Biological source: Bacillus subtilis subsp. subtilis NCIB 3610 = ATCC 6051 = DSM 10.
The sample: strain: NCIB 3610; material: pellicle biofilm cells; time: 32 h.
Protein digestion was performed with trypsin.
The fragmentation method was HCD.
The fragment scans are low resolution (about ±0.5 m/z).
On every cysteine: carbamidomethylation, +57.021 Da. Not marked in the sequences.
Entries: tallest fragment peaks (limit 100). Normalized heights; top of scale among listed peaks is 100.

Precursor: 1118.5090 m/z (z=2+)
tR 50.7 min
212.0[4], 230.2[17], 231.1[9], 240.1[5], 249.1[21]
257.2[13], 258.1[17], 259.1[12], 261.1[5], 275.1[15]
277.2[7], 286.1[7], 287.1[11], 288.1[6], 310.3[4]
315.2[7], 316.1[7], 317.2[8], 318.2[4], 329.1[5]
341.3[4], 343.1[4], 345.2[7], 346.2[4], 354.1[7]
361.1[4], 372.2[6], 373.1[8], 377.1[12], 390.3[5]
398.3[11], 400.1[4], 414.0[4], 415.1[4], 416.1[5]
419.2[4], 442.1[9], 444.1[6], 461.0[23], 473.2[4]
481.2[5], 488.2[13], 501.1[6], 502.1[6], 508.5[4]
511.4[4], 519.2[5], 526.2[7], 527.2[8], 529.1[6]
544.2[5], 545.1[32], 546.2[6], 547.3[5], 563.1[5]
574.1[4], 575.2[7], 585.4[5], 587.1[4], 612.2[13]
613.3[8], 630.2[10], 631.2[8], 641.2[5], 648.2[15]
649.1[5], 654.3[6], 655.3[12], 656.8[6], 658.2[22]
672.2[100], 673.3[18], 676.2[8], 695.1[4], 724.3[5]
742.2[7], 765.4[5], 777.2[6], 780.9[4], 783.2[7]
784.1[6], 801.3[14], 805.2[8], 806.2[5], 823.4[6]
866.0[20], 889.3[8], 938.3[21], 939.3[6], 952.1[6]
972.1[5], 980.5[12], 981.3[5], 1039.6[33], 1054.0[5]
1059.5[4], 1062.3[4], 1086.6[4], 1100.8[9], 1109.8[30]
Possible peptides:
* EFGGDGLFTSWTHEPNWQK: 99%
Molecular formula: C103H138N26O31; Mass error: +0.6 ppm; Bond coverage: 12 of 18; Protein match: Bifunctional cytochrome P450/NADPH--P450 reductase 2 (cypB, O08336); Location: 82-100; Neutral mass: 2235.003 Da; Order not shown by the fragments: E1-F2, G3-D5, T9-W11, Q18-K19
Peak annotations: 275.1: y2, 461.0: y3, 575.2: y4, 672.2: y5, 801.3: y6, 938.3: y7, 1039.6: y8, 866.0: y14^2, 980.5: y17^2, 277.2: b2, 563.1: b6, 676.2: b7, 823.4: b8, 257.2: y2-H2O, 258.1: y2-NH3, 654.3: y5-H2O, 655.3: y5-NH3, 373.1: b4-H2O, 488.2: b5-H2O, 545.1: b6-H2O, 658.2: b7-H2O, 805.2: b8-H2O, 249.1: a2, 648.2: a7, 1109.8: parent-H2O^2, 546.2: b6-H2O 13C, 673.3: y5 13C, 806.2: b8-H2O 13C, 939.3: y7 13C